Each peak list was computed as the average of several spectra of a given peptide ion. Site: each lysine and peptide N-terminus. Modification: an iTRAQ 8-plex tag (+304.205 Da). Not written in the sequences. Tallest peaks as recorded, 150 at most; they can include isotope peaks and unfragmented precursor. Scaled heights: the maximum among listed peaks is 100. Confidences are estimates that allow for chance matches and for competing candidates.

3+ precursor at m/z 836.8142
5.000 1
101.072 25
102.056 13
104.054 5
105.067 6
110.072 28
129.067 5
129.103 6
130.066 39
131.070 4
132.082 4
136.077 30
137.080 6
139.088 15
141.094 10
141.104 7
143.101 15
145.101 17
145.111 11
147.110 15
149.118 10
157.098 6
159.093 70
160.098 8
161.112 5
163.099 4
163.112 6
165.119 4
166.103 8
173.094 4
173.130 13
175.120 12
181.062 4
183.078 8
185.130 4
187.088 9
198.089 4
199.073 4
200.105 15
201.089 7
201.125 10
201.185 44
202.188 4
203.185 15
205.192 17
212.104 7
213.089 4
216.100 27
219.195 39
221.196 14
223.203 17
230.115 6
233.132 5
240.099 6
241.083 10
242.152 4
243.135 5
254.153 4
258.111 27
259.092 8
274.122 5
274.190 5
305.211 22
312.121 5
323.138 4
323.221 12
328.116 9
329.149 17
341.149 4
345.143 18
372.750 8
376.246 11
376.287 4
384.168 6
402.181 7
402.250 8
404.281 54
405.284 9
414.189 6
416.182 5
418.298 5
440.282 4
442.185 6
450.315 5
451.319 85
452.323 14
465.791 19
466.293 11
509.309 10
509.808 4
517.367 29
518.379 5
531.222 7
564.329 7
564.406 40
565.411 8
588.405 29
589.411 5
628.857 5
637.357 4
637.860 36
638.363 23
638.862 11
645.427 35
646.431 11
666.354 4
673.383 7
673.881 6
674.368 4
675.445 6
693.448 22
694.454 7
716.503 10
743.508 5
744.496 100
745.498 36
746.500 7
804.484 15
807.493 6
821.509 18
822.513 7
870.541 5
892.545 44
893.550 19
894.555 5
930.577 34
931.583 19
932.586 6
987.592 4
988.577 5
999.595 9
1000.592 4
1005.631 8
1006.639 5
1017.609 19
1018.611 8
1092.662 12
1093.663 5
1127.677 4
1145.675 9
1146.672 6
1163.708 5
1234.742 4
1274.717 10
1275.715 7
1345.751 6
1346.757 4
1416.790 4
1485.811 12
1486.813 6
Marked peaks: 451.319 [y1]; 564.406 [y2]; 693.448 [y3]; 821.509 [y4]; 892.545 [y5]; 1005.631 [y6]; 1092.662 [y7]; 1163.708 [y8]; 1234.742 [y9]; 404.281 [b1]; 517.367 [b2]; 588.405 [b3]; 645.427 [b4]; 744.496 [b5]; 930.577 [b6]; 1017.609 [b7]; 1145.675 [b8]; 1274.717 [b9]; 1345.751 [b10]; 1416.790 [b11]; 274.190 [y2-17^2+]; 675.445 [y3-18]; 804.484 [y4-17]; 402.250 [y4-18^2+]; 673.383 [y10-18^2+]; 999.595 [b7-18]; 1485.811 [b12-18]; 376.287 [a1]; 716.503 [a5]; 129.067 [internal-AG]; 129.103 [internal-GV-28]; 157.098 [internal-GV]; 173.094 [internal-EA-28]; 173.130 [internal-SI-28]; 183.078 [internal-EA-18]; 185.130 [internal-LA]; 198.089 [internal-SQ-18]; 200.105 [internal-AQ]; 201.089 [internal-EA]; 201.125 [internal-SI]; 212.104 [internal-AAS-18]; 216.100 [internal-SQ]; 230.115 [internal-AAS]; 240.099 [internal-QE-18]; 242.152 [internal-LAG]; 243.135 [internal-EI]; 258.111 [internal-QE]; 274.122 [internal-WS]; 329.149 [internal-QEA]; 345.143 [internal-SQE]; 384.168 [internal-WSQ-18]; 402.181 [internal-WSQ]; 416.182 [internal-SQEA]; 531.222 [internal-WSQE]; 101.072 [imm Q]; 102.056 [imm E]; 159.093 [imm W]; 305.211 [cleaved tag]; 160.098 [imm W isotope]; 405.284 [b1 isotope]; 452.323 [y1 isotope]; 518.379 [b2 isotope]; 565.411 [y2 isotope]; 589.411 [b3 isotope]; 646.431 [b4 isotope]; 673.881 [y10-18^2+ isotope]; 694.454 [y3 isotope]; 745.498 [b5 isotope]; 746.500 [b5 2nd isotope]; 822.513 [y4 isotope]; 893.550 [y5 isotope]; 894.555 [y5 2nd isotope]; 931.583 [b6 isotope]; 932.586 [b6 2nd isotope]; 1000.592 [b7-18 isotope]; 1006.639 [y6 isotope]; 1018.611 [b7 isotope]; 1093.663 [y7 isotope]; 1146.672 [b8 isotope]; 1275.715 [b9 isotope]; 1346.757 [b10 isotope]; 1486.813 [b12-18 isotope]
Top candidate: VLAGVWSQEAASIAQEIK
Estimated confidence: confident, 99%
Modified residues: only the fixed ones | Molecular formula: C99[13C]14H186N28[15N]2O33 | Theoretical neutral mass: 2507.4209 Da | Explained intensity: 63% | Source protein: Intermembrane transport lipoprotein PqiC (pqiC, P0AB10) | Position in protein: 167-184

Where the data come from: Sample source (organism): Escherichia coli. Spectra were acquired by HCD fragmentation.